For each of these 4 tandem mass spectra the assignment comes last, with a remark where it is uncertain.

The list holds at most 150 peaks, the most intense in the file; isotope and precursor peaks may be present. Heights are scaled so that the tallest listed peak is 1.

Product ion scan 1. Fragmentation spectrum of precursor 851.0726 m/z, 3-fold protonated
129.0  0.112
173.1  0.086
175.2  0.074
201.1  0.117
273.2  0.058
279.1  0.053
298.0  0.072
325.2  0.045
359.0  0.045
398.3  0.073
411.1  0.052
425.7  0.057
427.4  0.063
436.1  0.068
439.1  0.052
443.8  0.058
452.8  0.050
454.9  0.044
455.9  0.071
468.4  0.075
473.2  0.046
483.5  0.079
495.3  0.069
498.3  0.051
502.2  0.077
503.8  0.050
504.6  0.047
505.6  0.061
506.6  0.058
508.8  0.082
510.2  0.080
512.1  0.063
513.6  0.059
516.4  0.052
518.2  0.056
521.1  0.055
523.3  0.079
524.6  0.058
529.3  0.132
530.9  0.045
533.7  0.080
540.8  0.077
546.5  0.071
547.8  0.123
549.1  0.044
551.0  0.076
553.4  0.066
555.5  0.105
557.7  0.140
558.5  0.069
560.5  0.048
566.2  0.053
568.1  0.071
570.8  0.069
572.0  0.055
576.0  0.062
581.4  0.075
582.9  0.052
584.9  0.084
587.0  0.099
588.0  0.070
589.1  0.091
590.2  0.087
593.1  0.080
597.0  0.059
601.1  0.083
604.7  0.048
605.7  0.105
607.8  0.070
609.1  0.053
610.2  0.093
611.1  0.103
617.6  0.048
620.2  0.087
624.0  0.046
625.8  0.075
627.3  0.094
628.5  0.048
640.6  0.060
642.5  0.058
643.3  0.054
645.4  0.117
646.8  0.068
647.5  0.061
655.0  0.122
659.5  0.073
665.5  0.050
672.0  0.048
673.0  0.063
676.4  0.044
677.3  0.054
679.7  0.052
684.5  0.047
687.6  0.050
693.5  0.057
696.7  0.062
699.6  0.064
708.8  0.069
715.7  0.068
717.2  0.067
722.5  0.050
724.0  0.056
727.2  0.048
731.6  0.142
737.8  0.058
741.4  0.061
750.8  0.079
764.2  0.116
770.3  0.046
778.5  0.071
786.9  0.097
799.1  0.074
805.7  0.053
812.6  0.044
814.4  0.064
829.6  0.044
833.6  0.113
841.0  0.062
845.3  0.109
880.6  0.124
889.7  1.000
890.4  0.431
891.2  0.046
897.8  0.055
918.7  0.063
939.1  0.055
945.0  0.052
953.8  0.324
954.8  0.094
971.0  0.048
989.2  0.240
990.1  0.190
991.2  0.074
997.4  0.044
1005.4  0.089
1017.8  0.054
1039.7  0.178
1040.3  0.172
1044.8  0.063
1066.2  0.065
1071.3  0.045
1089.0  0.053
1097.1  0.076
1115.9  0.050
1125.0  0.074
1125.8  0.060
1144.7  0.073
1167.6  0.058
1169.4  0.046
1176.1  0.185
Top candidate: AETGNTAKPARPPSESSSTASSSSSR isolated at M+1
Confidence in the match: good, 95%
Chemical formula: C100H168N34O44
Calculated mass: 2549.1954 Da
Share of listed intensity explained: 23%
Order not shown by the fragments: A1-E2, T3-G4, P9-S14, E15-A20, S22-R26
Explained peaks: y5 (523.3), y6 (610.2), y12^2 (587.0), y18^2 (889.7), y19^2 (953.8), y20^2 (989.2), y21^2 (1039.7), y22^3 (731.6), b2 (201.1), b5 (473.2), b7 (645.4), y18-18^2 (880.6), b7-18 (627.3), b21-18^2 (1005.4), a2 (173.1), b7-18+i (628.5)

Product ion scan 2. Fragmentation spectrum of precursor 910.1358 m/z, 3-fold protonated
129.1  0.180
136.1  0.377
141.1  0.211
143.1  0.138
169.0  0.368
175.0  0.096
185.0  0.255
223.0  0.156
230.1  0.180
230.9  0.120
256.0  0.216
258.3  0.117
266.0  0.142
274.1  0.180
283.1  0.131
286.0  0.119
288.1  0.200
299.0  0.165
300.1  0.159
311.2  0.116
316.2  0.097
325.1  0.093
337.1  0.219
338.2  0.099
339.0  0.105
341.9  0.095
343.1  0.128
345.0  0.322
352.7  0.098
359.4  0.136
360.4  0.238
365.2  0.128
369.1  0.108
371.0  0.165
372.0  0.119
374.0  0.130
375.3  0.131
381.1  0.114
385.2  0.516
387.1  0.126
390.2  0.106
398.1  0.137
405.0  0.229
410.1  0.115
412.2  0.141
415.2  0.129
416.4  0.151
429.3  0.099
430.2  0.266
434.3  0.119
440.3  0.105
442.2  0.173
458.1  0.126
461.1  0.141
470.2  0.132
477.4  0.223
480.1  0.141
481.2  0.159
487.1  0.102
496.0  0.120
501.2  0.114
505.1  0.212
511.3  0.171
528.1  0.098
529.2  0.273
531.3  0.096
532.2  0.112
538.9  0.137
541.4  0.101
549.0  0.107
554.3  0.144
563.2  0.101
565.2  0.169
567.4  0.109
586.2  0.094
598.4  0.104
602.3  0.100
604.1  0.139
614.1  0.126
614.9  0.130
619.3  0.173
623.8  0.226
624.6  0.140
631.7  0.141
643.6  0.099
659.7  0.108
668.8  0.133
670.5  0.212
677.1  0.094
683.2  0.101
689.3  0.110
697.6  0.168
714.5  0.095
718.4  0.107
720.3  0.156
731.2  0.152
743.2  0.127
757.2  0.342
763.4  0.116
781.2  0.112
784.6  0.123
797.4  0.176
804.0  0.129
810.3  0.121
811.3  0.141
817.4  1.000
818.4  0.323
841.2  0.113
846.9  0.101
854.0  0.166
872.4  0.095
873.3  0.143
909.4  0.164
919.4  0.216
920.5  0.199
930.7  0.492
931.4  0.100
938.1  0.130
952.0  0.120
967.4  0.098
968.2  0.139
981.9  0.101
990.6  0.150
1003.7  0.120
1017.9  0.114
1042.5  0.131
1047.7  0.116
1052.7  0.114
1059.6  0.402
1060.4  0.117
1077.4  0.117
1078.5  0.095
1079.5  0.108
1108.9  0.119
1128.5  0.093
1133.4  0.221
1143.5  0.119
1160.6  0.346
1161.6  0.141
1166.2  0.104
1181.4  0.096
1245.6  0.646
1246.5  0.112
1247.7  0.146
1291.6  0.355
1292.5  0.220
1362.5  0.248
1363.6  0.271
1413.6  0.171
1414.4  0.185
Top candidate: QDVSPSPVPAPAPAPAPASASTSVEQLR isolated at M+1
Confidence in the match: fair, 65%
Runners-up: other (speculative, 35%)
Explained peaks: y1 (175.0), y2 (288.1), y3 (416.4), y8 (919.4), y9 (990.6), y10 (1077.4), y12 (1245.6), y14 (1413.6), y15^2 (743.2), b3 (343.1), b4 (430.2), b6 (614.1), b8 (810.3), y10-18 (1059.6), y10+i (1078.5), y12+i (1246.5)

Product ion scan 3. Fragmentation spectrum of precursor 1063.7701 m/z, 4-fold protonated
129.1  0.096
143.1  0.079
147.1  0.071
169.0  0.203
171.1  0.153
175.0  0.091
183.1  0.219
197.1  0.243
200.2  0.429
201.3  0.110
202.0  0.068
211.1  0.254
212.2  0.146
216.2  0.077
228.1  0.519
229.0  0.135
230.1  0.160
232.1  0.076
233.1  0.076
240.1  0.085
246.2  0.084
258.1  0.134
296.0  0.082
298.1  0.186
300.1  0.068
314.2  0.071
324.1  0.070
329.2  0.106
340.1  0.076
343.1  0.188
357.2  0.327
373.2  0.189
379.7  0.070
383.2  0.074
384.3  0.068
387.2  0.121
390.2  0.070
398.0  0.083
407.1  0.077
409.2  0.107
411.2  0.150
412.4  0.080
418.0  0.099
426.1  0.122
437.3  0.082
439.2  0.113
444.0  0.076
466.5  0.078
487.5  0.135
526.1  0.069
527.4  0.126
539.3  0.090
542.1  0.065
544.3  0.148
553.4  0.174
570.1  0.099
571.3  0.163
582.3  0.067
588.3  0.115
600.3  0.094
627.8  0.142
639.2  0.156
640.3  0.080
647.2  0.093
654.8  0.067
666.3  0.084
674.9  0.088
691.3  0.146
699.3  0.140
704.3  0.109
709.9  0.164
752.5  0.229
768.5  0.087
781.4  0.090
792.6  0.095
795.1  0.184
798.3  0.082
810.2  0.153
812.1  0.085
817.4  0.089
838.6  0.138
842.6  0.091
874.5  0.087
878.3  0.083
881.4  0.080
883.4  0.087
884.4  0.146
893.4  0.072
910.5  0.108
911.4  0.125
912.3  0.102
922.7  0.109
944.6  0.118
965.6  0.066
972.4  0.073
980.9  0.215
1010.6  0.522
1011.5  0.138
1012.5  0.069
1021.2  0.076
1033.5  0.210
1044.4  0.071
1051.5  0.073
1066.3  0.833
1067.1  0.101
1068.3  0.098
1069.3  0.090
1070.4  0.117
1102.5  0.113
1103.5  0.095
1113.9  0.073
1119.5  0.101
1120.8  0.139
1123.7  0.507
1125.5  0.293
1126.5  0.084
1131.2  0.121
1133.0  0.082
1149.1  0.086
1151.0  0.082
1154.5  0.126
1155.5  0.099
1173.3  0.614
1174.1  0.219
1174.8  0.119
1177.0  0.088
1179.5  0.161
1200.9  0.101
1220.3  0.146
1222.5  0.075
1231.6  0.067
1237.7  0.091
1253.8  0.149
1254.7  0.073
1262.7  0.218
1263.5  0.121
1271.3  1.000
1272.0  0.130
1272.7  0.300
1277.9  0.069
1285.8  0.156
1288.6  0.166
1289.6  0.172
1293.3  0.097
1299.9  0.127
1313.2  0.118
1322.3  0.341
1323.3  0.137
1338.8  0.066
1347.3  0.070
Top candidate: NLEPC(cam)DNTPIIDNITPVVDGISAEKEKYDEEITSLYR isolated at M+1
Confidence in the match: fair, 65%
Runners-up: NLEPC(cam)DNTPIIDN(deam)ITPVVDGISAEKEKYDEEITSLYR (speculative, 15%); NLEPC(cam)DN(deam)TPIIDNITPVVDGISAEKEKYDEEITSLYR (speculative, 5%)
The extra dalton could be deamidation or an isotope peak.
Explained peaks (top candidate): y1 (175.0), y5 (639.2), y6 (752.5), y7 (881.4), y8 (1010.6), y9 (1125.5), y10 (1288.6), y18^2 (1066.3), y19^2 (1123.7), y20^2 (1173.3), y21^2 (1222.5), y22^2 (1271.3), b2 (228.1), b3 (357.2), b10 (1154.5), b24^2 (1289.6), b2-17 (211.1), b3-17 (340.1), a2 (200.2), a3 (329.2), y5+i (640.3), y8+i (1011.5), y9+i (1126.5), b10+i (1155.5)

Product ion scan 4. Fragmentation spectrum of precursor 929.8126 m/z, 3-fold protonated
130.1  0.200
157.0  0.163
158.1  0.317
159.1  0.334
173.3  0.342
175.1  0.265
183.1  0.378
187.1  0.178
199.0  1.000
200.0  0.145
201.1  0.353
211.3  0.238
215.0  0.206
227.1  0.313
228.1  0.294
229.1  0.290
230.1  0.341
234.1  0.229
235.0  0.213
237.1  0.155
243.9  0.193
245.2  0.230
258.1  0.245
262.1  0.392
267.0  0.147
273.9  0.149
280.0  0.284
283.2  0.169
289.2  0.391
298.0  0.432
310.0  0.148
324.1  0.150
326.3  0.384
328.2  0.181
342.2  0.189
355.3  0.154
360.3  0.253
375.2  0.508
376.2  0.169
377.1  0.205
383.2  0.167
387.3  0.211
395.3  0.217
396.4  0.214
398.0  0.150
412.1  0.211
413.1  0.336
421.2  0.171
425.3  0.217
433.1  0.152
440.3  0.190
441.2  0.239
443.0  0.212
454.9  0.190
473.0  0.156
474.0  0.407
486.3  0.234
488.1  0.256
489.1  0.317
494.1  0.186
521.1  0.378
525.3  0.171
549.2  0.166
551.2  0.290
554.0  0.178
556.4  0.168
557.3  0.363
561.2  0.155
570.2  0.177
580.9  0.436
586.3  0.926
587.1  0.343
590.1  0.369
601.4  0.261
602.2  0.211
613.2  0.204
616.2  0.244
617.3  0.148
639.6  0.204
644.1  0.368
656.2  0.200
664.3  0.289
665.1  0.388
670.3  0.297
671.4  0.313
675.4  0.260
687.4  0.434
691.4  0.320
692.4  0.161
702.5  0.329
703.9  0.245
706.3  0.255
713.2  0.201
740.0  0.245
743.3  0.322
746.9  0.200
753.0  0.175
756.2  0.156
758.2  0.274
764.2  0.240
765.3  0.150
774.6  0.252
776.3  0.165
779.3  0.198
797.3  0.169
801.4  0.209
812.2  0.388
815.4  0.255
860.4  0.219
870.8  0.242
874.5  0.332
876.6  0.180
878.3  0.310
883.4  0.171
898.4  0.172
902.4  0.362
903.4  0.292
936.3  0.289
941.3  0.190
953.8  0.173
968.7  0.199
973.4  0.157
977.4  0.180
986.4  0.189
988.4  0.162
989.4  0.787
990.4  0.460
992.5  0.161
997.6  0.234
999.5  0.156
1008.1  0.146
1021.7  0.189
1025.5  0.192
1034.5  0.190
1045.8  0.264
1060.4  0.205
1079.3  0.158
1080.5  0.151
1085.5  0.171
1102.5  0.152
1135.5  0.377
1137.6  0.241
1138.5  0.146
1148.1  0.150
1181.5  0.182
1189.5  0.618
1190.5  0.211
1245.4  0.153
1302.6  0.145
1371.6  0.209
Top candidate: LSADVDPLSVQMDLLSLSSQTPSLNR isolated at M+1
Confidence in the match: firm, 98%
Chemical formula: C118H200N32O43S
Calculated mass: 2785.4168 Da
Share of listed intensity explained: 20%
Order not shown by the fragments: L1-S2, A3-V5, D6-L8, Q11-D13, S16-L17, S23-L24
Explained peaks: y1 (175.1), y2 (289.2), y4 (489.1), y5 (586.3), y6 (687.4), y7 (815.4), y8 (902.4), y9 (989.4), y11 (1189.5), y12 (1302.6), y18^2 (988.4), b2 (201.1), b5 (486.3), b9 (898.4), b10 (997.6), b13 (1371.6), b14^2 (743.3), y1-18 (157.0), b2-18 (183.1), y6-17 or a7 (670.3), y9+i (990.4), y11+i (1190.5)

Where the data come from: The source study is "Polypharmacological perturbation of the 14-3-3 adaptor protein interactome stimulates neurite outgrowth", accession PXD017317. Origin (species): Rattus norvegicus. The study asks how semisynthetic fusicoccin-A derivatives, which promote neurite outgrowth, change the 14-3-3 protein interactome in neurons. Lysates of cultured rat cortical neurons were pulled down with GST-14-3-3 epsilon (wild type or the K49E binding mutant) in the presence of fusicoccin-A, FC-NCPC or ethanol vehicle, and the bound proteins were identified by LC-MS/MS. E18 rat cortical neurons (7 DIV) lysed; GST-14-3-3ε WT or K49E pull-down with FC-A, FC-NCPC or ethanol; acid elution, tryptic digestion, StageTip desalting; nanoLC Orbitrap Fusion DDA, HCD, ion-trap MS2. The protein sample was treated with trypsin for digestion. The data come from Orbitrap Fusion. MS2 resolution: low (0.5 m/z tolerance).